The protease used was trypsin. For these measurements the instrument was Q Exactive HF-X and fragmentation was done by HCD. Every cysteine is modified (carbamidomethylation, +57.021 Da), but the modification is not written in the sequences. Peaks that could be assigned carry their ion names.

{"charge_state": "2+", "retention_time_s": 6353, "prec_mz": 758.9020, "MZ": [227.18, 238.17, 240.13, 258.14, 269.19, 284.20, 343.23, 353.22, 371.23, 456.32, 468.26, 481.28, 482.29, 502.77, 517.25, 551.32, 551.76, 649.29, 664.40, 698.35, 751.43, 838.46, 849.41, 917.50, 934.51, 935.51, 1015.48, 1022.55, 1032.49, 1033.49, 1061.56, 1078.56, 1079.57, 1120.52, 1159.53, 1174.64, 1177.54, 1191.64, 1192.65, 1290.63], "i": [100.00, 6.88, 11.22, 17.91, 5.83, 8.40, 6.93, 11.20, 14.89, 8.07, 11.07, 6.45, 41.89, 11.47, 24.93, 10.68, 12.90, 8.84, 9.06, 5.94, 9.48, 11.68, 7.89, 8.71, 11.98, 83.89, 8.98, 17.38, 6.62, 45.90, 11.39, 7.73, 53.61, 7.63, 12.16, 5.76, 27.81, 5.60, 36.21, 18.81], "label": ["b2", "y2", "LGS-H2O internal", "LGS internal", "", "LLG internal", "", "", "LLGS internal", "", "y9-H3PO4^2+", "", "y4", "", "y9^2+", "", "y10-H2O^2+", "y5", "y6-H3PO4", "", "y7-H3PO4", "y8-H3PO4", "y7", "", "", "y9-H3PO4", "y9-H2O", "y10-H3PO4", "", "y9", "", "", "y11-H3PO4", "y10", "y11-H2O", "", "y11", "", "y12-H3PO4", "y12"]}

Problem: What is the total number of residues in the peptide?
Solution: Its length is 14 residues.

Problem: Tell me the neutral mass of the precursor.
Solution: Multiplying (m/z − 1.00728) by 2 gives a neutral mass of 1515.789 Da.

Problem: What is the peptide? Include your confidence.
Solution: LLLGSPSSLS(ph)PFSK(+4), 0.99

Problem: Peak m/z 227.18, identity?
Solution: The peak at m/z 227.18 belongs to b2, i.e. the first 2 residues (LL), charge 1+.